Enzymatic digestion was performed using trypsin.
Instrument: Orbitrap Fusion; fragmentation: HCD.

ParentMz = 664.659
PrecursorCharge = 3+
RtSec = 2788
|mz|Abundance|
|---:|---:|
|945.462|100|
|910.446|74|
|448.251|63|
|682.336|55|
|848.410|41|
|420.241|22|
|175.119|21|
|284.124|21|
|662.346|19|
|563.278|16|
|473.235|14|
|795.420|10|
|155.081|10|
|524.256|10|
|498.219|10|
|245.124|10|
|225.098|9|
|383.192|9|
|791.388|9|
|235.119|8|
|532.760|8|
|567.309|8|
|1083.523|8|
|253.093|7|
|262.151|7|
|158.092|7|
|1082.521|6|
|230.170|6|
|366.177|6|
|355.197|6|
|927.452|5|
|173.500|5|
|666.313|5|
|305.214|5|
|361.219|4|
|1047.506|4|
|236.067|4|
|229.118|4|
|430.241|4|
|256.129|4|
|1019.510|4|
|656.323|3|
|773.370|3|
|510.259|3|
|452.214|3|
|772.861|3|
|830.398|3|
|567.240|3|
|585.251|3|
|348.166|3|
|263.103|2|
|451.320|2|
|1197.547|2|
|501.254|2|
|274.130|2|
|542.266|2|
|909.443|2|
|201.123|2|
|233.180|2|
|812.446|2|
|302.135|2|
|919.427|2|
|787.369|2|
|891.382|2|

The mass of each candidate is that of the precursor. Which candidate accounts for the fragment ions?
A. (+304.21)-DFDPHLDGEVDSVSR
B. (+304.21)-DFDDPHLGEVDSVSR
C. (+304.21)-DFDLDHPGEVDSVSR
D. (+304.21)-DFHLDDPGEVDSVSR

Best fit: C
Number of matched b and y ions: 13 for A, 13 for B, 20 for C and 16 for D.

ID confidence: almost certain
Assignments: {"int PG": 155.08, "y1-NH3": 158.09, "y1": 175.12, "int DL-CO": 201.12, "int DH-CO": 225.10, "int DL": 229.12, "int HP": 235.12, "y2-NH3": 245.12, "int DH": 253.09, "y2": 262.15, "int FD": 263.10, "int PGE": 284.12, "int VDS": 302.14, "whole tag": 305.21, "y3": 361.22, "int LDH": 366.18, "int PGEV": 383.19, "b1": 420.24, "y4-H2O": 430.24, "y4": 448.25, "y9^2": 473.24, "int PGEVD": 498.22, "b6^2": 524.26, "y10-H2O^2": 532.76, "y5": 563.28, "b2": 567.31, "int PGEVDS": 585.25, "y6": 662.35, "b3": 682.34, "b11^2": 772.86, "b11^2 13C": 773.37, "y7": 791.39, "b4": 795.42, "y8-H2O": 830.40, "y8": 848.41, "b5": 910.45, "y9-H2O": 927.45, "y9": 945.46, "a6": 1019.51, "b6": 1047.51, "y10": 1082.52, "y10 13C": 1083.52, "y11": 1197.55}